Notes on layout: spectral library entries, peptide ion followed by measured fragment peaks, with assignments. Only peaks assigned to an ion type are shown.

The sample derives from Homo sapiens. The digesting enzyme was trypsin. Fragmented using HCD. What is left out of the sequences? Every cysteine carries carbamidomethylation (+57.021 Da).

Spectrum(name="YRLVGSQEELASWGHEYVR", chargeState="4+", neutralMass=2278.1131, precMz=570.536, mz_array=[101.071, 102.055, 110.072, 136.076, 145.061, 157.134, 159.092, 175.119, 185.128, 195.088, 215.139, 231.097, 241.082, 243.134, 259.092, 274.187, 303.145, 320.172, 324.130, 352.180, 380.690, 433.255, 437.251, 465.220, 473.730, 504.329, 517.246, 532.324, 543.760, 552.765, 566.293, 589.346, 609.307, 648.384, 658.367, 673.829, 676.378, 703.353, 738.350, 760.373, 776.442, 804.436, 905.485, 933.478, 946.451, 1033.485, 1062.522, 1104.521], intensity_array=[18, 30, 15, 14, 8, 8, 34, 26, 9, 6, 15, 11, 25, 10, 17, 7, 18, 21, 6, 24, 19, 19, 23, 9, 27, 18, 51, 42, 14, 51, 31, 46, 25, 16, 30, 11, 34, 30, 8, 100, 14, 38, 9, 20, 36, 45, 13, 27], ann=["imm. Q", "imm. E", "imm. H", "imm. Y", "int. GS", "int. LA-CO", "imm. W", "y1", "int. LA", "int. GH", "int. EL-CO", "int. EE-CO", "int. EE-H2O", "int. EL", "int. EE", "y2", "b2-NH3", "b2", "int. GHE", "y5^2", "y6^2", "b3", "y3", "y7-NH3^2", "y7^2", "a4", "y8^2", "b4", "y9-H2O^2", "y9^2", "y4", "b5", "y10^2", "a6", "b6-H2O", "y11^2", "b6", "y5", "y12^2", "y6", "a7", "b7", "a8", "b8", "y7", "y8", "b9", "y9"])
Certainty: 99%